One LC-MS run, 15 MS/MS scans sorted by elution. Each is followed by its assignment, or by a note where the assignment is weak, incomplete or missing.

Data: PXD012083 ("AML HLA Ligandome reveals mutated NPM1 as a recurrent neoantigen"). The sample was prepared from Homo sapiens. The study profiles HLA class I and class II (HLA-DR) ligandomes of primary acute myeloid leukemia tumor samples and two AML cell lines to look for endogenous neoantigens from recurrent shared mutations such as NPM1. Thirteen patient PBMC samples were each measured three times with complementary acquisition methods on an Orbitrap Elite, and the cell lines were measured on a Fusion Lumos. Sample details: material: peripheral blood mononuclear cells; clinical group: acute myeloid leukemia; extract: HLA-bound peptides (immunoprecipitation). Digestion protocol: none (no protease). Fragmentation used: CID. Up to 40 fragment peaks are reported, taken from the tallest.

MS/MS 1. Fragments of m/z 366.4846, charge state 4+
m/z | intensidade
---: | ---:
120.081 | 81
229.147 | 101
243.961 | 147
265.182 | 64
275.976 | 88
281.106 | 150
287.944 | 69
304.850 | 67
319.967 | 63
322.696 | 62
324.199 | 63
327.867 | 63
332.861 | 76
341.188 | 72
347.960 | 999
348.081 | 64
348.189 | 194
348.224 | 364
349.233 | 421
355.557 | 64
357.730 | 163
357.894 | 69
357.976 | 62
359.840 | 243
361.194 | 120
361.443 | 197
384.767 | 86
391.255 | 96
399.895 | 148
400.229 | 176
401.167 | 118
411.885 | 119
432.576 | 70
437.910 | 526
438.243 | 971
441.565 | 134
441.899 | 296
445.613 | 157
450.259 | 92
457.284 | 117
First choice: KAAKPSVPKVPKGR
Confidence in the match: 75%
Runners-up: another sequence or form (prob. 25%)
Neutral mass: 1461.909 Da
Ion assignments:
- y_4++, 229.147
- y_10+++, 355.557
- y_7++, 391.255
- y_13+++, 445.613
- y_4, 457.284

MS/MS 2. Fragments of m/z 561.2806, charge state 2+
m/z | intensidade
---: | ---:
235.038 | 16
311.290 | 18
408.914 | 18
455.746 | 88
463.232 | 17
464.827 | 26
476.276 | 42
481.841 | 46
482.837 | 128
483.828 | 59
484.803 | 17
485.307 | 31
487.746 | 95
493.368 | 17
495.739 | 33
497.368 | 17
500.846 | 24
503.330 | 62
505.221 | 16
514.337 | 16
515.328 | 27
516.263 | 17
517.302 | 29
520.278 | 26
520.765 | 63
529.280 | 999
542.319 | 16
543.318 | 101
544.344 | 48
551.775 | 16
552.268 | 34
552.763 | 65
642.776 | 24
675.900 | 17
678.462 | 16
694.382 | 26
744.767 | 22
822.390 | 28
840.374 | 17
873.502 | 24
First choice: no peptide assigned
Neutral mass: 1120.547 Da

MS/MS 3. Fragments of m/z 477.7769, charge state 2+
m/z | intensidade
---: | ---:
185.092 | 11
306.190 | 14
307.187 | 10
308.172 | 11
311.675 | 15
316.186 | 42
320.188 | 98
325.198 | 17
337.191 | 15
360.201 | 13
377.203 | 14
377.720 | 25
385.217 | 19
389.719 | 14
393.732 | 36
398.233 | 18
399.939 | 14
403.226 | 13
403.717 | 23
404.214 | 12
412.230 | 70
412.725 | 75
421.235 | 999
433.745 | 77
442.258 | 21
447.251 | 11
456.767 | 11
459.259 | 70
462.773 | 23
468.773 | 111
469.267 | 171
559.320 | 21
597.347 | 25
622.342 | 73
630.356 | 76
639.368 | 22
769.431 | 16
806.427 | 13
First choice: ARSPARISP
Confidence in the match: 30%
Runners-up: another sequence or form (prob. 70%)
Neutral mass: 953.539 Da
Ion assignments:
- y_2-H2O, 185.092
- b_6-NH3++, 311.675
- y_3, 316.186
- b_6++, 320.188
- internal PAR, 325.198
- b_4, 412.230
- y_8-NH3++, 433.745
- y_8++, 442.258
- precursor-H2O++, 468.773
- precursor-NH3++, 469.267
- b_6-NH3, 622.342
- b_6, 639.368

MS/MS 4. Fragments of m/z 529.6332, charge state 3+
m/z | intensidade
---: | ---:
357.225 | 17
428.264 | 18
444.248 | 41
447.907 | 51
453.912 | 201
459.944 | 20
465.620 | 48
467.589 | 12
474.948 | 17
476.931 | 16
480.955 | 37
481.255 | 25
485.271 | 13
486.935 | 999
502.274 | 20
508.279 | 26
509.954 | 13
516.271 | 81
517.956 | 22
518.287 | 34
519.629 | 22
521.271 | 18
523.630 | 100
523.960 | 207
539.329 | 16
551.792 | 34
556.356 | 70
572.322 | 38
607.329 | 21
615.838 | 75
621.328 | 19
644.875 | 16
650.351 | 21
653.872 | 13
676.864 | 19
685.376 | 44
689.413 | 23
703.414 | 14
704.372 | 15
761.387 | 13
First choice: SLRSPYGGGRPGRVK
Confidence in the match: 90%
Molecular formula: C68H115N25O19 | Cleavages seen: 5 of 14 | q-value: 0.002 | Species: Homo sapiens | Neutral mass: 1585.878 Da
Ion assignments:
- b_3, 357.225
- b_10++, 516.271
- precursor-H2O+++, 523.630
- precursor-NH3+++, 523.960
- y_5-NH3, 539.329
- y_5, 556.356
- y_11++, 572.322
- y_12-NH3++, 607.329
- y_12++, 615.838
- y_13-NH3++, 685.376
- b_6, 704.372
- b_7, 761.387

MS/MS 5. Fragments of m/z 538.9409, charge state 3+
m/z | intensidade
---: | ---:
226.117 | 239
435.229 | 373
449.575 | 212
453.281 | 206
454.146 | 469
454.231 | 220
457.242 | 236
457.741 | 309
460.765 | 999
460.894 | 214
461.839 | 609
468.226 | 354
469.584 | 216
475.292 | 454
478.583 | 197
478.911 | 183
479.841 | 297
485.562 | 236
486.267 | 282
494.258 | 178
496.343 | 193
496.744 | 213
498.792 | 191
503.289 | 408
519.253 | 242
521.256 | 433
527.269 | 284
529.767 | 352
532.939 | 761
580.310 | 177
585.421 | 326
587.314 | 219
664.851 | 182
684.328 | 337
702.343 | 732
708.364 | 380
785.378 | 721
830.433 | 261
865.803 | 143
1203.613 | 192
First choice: RDTITDKTARTSSY
Confidence in the match: 90%
Molecular formula: C66H111N21O26 | Cleavages seen: 5 of 13 | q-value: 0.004 | Species: Homo sapiens | Neutral mass: 1613.801 Da
Ion assignments:
- y_8++, 457.242
- b_4, 486.267
- precursor-H2O+++, 532.939
- b_5, 587.314
- b_12-H2O++, 664.851
- y_6, 684.328
- b_6, 702.343
- b_13-H2O++, 708.364
- y_7, 785.378
- b_7, 830.433

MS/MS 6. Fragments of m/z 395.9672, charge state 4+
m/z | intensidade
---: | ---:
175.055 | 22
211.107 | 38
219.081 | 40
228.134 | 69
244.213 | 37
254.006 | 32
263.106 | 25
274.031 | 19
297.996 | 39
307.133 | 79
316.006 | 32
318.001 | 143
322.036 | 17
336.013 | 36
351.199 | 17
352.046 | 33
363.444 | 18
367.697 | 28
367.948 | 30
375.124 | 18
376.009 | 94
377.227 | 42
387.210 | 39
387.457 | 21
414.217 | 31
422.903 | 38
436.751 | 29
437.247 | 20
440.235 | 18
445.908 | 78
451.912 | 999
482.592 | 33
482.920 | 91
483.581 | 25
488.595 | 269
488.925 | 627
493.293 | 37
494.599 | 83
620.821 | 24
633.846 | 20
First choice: VQSGSHLAAREKANL
Confidence in the match: 90%
Molecular formula: C66H113N23O22 | Cleavages seen: 6 of 14 | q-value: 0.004 | Species: Homo sapiens | Neutral mass: 1579.840 Da
Ion assignments:
- b_2-NH3, 211.107
- b_2, 228.134
- y_12+++, 422.903
- y_8++, 436.751
- b_13+++, 445.908
- y_13+++, 451.912
- y_9++, 493.293
- y_14+++, 494.599
- y_12++, 633.846

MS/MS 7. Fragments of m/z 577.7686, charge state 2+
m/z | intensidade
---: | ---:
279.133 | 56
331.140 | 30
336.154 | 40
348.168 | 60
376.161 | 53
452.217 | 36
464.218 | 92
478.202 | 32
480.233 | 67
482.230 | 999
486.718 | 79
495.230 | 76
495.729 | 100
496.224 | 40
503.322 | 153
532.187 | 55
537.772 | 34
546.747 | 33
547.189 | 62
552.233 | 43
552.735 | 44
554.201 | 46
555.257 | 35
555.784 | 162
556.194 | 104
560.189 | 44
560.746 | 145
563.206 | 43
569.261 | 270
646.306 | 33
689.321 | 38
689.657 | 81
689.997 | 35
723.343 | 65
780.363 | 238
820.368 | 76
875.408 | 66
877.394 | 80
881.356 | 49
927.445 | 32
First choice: GGNFGGRSSGPY-(-0.98)
Confidence in the match: 90%
Molecular formula: C49H71N17O16 | Cleavages seen: 4 of 11 | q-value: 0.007 | Neutral mass: 1153.523 Da
Ion assignments:
- a_4, 348.168
- b_4, 376.161
- precursor-NH3++, 569.261
- b_7, 646.306
- b_9, 820.368
- b_10, 877.394

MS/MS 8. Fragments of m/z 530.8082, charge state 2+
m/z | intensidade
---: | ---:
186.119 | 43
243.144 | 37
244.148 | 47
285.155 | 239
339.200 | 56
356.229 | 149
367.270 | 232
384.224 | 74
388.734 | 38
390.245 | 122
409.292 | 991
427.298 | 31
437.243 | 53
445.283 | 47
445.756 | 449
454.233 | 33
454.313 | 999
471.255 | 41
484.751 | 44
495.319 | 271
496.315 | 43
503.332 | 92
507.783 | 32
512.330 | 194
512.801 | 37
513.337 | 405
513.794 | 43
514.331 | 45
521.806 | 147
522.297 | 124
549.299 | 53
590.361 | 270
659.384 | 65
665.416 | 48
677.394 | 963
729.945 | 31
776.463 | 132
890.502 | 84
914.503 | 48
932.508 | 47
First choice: GLNVSSISRK
Confidence in the match: 99%
Molecular formula: C44H81N15O15 | Cleavages seen: 7 of 9 | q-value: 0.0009 | Species: Homo sapiens | Neutral mass: 1059.602 Da
Ion assignments:
- b_3, 285.155
- y_6++, 339.200
- a_4, 356.229
- b_4, 384.224
- y_7++, 388.734
- y_3, 390.245
- y_8-NH3++, 437.243
- y_8++, 445.756
- b_5-NH3, 454.233
- b_5, 471.255
- y_4, 503.332
- precursor-H2O++, 521.806
- precursor-NH3++, 522.297
- y_5, 590.361
- y_6-H2O, 659.384
- y_6, 677.394
- y_7, 776.463
- y_8, 890.502
- b_9, 914.503

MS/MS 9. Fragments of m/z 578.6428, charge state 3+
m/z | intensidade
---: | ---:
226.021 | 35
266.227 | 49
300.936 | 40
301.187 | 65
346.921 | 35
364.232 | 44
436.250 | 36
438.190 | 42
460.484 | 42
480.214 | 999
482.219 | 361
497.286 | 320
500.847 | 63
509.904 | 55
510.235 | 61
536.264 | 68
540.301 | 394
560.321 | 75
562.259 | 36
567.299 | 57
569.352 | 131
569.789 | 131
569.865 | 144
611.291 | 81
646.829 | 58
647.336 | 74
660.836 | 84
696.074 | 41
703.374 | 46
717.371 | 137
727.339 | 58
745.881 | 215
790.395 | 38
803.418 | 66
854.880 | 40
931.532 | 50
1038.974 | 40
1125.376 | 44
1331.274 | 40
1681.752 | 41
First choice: KTAIEDSIQTSKMGKP
Confidence in the match: 75%
Runners-up: another sequence or form (prob. 25%)
Neutral mass: 1732.907 Da
Ion assignments:
- b_3, 301.187
- y_5, 560.321
- y_12++, 660.836
- b_13++, 717.371
- b_14++, 745.881
- y_15++, 803.418

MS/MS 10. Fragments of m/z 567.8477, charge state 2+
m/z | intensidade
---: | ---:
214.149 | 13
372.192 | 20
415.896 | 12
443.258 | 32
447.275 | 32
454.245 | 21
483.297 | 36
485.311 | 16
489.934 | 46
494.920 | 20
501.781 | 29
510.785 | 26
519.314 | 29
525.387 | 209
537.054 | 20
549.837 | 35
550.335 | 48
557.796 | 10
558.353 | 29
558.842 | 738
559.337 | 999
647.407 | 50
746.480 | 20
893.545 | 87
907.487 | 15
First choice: QIFVKTLTGK
Confidence in the match: 90%
Molecular formula: C53H91N13O14 | Cleavages seen: 4 of 9 | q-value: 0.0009 | Neutral mass: 1133.681 Da
Ion assignments:
- b_3-NH3, 372.192
- y_8++, 447.275
- y_5, 519.314
- precursor-H2O++, 558.842
- precursor-NH3++, 559.337
- y_6, 647.407
- y_7, 746.480
- y_8, 893.545

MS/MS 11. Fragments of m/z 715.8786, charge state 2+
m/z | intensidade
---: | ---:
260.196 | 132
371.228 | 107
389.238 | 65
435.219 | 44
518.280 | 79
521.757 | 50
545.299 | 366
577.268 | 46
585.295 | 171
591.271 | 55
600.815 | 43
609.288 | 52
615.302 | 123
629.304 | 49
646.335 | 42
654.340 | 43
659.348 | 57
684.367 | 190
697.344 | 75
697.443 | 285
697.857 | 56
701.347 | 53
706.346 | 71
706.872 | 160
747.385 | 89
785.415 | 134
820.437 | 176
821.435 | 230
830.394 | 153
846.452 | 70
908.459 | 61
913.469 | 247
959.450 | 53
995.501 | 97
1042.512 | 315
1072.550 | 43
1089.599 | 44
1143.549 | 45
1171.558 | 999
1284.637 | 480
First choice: (+42.01)-AVESRVTQEEIK
Confidence in the match: 99%
Molecular formula: C60H103N17O23 | Cleavages seen: 9 of 11 | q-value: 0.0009 | Species: Homo sapiens | Neutral mass: 1429.743 Da
Ion assignments:
- y_2, 260.196
- y_3-H2O, 371.228
- y_3, 389.238
- y_4, 518.280
- b_9++, 521.757
- y_9++, 545.299
- b_10-H2O++, 577.268
- b_5, 585.295
- y_10-H2O++, 600.815
- y_5-NH3, 629.304
- y_5, 646.335
- y_11++, 659.348
- b_6, 684.367
- precursor-H2O++, 706.872
- y_6, 747.385
- b_7, 785.415
- y_7, 846.452
- b_8, 913.469
- b_9, 1042.512
- y_9-NH3, 1072.550
- y_9, 1089.599
- b_10, 1171.558
- b_11, 1284.637

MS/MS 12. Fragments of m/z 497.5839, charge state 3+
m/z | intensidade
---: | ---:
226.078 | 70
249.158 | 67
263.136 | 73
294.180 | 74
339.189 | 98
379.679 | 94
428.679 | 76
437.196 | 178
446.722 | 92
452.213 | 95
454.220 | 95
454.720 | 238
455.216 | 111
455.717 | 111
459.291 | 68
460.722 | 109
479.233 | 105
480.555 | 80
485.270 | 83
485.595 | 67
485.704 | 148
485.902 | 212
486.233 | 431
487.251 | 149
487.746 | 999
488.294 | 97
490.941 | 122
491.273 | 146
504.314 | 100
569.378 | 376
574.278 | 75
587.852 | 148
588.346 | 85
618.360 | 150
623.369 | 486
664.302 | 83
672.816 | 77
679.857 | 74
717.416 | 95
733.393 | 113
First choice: KSQWNNDNPLFK
Confidence in the match: 99%
Molecular formula: C67H99N19O20 | Cleavages seen: 6 of 11 | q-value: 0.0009 | Species: Homo sapiens | Neutral mass: 1489.730 Da
Ion assignments:
- y_2, 294.180
- b_6++, 379.679
- b_7-NH3++, 428.679
- b_7++, 437.196
- b_8-NH3++, 485.704
- y_4, 504.314
- y_9++, 574.278
- y_5, 618.360
- b_11-NH3++, 664.302
- b_11++, 672.816
- y_6, 733.393

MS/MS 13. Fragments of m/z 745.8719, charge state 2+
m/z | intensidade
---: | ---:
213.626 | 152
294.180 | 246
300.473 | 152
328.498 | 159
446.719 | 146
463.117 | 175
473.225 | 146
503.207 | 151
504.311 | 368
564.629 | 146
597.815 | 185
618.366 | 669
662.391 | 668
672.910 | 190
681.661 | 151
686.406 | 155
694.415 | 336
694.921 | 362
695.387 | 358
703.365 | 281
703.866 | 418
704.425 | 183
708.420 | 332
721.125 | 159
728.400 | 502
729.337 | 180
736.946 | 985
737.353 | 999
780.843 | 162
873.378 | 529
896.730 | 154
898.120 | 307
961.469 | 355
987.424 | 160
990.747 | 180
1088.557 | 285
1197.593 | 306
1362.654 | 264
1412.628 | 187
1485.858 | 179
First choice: KSQWNNDNPLFK
Confidence in the match: 90%
Molecular formula: C67H99N19O20 | Cleavages seen: 5 of 11 | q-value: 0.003 | Species: Homo sapiens | Neutral mass: 1489.729 Da
Ion assignments:
- y_2, 294.180
- y_4, 504.311
- y_5, 618.366
- precursor-NH3++, 737.353
- b_7, 873.378
- y_8, 961.469
- b_8, 987.424
- y_11, 1362.654

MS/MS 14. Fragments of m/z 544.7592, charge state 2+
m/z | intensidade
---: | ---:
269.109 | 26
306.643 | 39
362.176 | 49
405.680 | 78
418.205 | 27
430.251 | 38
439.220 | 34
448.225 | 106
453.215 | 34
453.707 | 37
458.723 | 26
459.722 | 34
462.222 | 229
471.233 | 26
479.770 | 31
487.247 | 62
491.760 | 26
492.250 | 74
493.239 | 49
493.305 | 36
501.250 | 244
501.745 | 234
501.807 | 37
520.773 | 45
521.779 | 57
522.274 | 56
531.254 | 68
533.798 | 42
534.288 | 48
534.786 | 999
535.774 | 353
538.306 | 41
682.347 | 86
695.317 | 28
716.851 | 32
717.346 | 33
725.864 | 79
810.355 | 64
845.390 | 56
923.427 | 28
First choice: DKWQHDLF
Confidence in the match: 95%
Molecular formula: C51H69N13O14 | Cleavages seen: 6 of 7 | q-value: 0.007 | Species: Homo sapiens | Neutral mass: 1087.504 Da
Ion assignments:
- b_6++, 405.680
- b_7-H2O++, 453.215
- b_7-NH3++, 453.707
- b_7++, 462.222
- y_7++, 487.247
- y_4, 531.254
- b_5, 695.317
- b_6, 810.355
- y_6, 845.390
- b_7, 923.427

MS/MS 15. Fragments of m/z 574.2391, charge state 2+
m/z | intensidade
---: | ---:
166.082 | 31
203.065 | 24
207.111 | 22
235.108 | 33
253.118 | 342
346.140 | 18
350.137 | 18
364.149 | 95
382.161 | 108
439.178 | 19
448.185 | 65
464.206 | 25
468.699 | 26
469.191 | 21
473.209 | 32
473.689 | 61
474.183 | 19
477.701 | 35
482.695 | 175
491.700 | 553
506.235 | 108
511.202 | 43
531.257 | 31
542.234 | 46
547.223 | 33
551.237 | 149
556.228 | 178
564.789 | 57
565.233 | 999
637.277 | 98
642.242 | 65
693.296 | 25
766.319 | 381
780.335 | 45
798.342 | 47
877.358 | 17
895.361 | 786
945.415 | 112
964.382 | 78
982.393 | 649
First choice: SDFRMEESF
Confidence in the match: 99%
Molecular formula: C49H70N12O18S | Cleavages seen: 7 of 8 | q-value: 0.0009 | Species: Homo sapiens | Neutral mass: 1146.464 Da
Ion assignments:
- b_2, 203.065
- y_2-H2O, 235.108
- y_2, 253.118
- b_3, 350.137
- y_3-H2O, 364.149
- y_3, 382.161
- b_7-H2O++, 439.178
- b_7++, 448.185
- y_7-H2O++, 464.206
- y_7++, 473.209
- b_8-H2O++, 482.695
- b_8++, 491.700
- b_4, 506.235
- y_4, 511.202
- precursor-H2O++, 565.233
- b_5, 637.277
- y_5, 642.242
- b_6, 766.319
- y_6-H2O, 780.335
- y_6, 798.342
- b_7-H2O, 877.358
- b_7, 895.361
- y_7, 945.415
- b_8-H2O, 964.382
- b_8, 982.393